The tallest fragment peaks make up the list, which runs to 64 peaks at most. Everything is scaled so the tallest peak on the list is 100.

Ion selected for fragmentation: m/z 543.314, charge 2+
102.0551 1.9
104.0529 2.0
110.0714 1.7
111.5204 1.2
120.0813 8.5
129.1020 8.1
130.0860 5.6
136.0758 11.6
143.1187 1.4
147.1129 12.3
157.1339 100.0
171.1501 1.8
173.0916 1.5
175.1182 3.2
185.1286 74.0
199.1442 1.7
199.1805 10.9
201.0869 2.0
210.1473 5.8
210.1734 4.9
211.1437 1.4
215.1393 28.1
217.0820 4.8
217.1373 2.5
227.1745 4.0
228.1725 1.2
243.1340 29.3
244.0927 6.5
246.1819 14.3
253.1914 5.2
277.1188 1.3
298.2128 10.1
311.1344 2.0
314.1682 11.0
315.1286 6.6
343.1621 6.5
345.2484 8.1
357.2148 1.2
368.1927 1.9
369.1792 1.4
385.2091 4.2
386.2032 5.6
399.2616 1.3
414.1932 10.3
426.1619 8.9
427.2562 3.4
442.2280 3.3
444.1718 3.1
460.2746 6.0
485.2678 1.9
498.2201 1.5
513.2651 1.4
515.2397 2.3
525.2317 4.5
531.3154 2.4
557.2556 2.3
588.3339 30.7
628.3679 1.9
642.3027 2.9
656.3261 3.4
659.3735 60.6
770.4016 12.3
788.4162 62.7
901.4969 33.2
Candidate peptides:
  ALIEAGADVVK, probability 0.99
Mods: none
Monoisotopic mass: 1084.6128 Da
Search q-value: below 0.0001
Measured neutral mass: 1084.613 Da
Peak assignments:
y1 +K 147.1129
y2 +V 246.1819
y3 +V 345.2484
y4 +D 460.2746
y5 +A 531.3154
y6 +G 588.3339
y7 +A 659.3735
y8 +E 788.4162
y9 +I 901.4969
b2 +AL 185.1286
b3 +I 298.2128
b4 +E 427.2562
y1-H2O 129.1020
y1-NH3 130.0860
y2-H2O 228.1725
y8-H2O 770.4016
y8-NH3²⁺ 386.2032
a2 157.1339
a4 399.2616
internal VV-CO 171.1501
internal EA-CO 173.0916
internal VV 199.1442
internal LI-CO 199.1805
internal EA 201.0869
internal IE-CO 215.1393
internal LI 227.1745
internal IE 243.1340
internal GAD 244.0927
internal AGAD 315.1286
internal GADV 343.1621
internal ADVV 385.2091
immonium E 102.0551

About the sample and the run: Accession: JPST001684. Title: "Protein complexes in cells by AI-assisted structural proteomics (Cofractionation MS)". The biological material was derived from Bacillus subtilis subsp. subtilis str. 168. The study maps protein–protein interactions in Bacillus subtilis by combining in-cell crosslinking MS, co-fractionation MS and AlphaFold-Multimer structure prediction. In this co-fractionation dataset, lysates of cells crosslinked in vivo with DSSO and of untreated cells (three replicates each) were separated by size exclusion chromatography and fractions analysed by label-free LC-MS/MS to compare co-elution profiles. Experimental condition: strain: 168. Protease used: trypsin. Instrument of acquisition: Q Exactive.